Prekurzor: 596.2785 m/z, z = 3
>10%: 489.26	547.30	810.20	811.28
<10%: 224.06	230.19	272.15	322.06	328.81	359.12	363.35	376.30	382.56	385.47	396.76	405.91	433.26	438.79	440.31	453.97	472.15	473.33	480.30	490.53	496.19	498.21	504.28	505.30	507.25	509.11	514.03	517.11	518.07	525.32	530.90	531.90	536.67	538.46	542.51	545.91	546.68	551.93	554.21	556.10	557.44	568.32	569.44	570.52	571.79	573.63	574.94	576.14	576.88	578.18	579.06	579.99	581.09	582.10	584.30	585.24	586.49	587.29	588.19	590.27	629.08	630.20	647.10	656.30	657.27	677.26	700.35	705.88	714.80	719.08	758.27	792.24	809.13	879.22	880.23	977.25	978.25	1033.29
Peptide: [TMT6plex]-SQDSYPGS[Phospho]PSLSPR
Estimated probability: 0.98
Mods: a TMT 6/10/11-plex tag on the N-terminus and phosphorylation on S8
Error: -0.0 ppm
Bonds covered: 4 of 13
Protein: Ran-binding protein 10 (Ranbp10, Q6VN19)
Protein positions: 358-371
Taxon: Mus musculus
Peaks accounted for:
359.12,y3
440.31,y9-H3PO4++ or y8++
489.26,y9++
517.11,b8-H3PO4++
570.52,y10++
629.08,b4-H2O
630.20,b4-H2O 13C
647.10,b4
656.30,y6
657.27,y6 13C
714.80,b11++
792.24,b5-H2O
810.20,b5
811.28,b5 13C
977.25,y9
978.25,y9 13C

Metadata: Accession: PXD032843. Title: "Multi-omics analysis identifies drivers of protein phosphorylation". The material is from Mus musculus. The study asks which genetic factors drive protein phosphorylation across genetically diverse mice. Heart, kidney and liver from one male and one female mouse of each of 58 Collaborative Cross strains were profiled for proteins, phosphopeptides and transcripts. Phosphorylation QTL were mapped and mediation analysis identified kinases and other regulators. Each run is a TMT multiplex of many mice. Conditions of this sample: strain: Collaborative Cross strains (mixed in multiplex); material: liver; treatment: fasted 6 hours; extract: Fe-NTA phosphopeptide enrichment; multiplexed samples: male and female mice of 58 Collaborative Cross strains plus pooled reference. Peptides were produced with trypsin as the protease. The data were collected using CID fragmentation. Fragment m/z values are accurate only to about 0.5.